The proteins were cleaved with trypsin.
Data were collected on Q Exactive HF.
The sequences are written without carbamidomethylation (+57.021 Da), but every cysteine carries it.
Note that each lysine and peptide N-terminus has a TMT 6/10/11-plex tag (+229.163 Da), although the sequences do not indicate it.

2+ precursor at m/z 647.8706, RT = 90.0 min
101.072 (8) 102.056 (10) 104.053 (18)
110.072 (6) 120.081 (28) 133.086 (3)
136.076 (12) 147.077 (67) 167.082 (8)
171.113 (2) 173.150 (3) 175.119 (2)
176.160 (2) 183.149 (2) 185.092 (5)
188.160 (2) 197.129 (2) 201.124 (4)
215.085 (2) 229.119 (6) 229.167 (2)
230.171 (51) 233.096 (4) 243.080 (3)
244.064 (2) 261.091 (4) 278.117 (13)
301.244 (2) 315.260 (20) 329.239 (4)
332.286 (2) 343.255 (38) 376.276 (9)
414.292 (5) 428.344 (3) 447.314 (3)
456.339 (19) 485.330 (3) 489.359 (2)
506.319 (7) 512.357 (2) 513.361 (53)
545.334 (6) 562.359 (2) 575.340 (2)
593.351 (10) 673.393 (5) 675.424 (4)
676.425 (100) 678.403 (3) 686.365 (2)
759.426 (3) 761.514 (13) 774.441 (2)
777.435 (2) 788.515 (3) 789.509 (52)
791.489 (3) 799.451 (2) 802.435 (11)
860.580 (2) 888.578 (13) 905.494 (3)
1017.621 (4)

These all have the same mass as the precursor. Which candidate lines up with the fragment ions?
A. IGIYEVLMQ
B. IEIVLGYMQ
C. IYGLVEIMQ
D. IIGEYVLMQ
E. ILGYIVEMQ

Best fit: E

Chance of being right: 0.99
Annotation: 101.07 = Q immonium, 102.06 = E immonium, 104.05 = M immonium, 136.08 = Y immonium, 147.08 = y1, 171.11 = internal LG, 201.12 = internal VE-CO, 229.12 = internal VE, 230.17 = whole tag, 261.09 = y2-NH3, 278.12 = y2, 315.26 = a1, 343.26 = b1, 428.34 = a2, 456.34 = b2, 513.36 = b3, 676.43 = b4, 761.51 = a5, 789.51 = b5, 860.58 = a6, 888.58 = b6, 1017.62 = b7